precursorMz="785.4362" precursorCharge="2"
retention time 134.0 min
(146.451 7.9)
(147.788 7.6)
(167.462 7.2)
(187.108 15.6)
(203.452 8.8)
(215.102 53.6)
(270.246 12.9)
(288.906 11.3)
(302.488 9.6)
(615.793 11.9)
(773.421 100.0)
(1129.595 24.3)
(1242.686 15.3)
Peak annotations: 773.421 y7, 1129.595 y10 +DQL, 1242.686 y11 +I, 215.102 b2 +DV, 187.108 a2
Proposed sequence: DVIIDQLPDLMGLK (highly likely, 90%)
Modifications: none
Formula: C70H120N16O22S
Precursor mass error: +6.0 ppm
Share of listed intensity explained: 73%
Backbone bonds with an ion: 4 of 13
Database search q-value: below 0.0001
Organism: Mus musculus

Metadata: Sample organism: Mus musculus. Cleaved with trypsin. Run on Q Exactive, fragmented with HCD.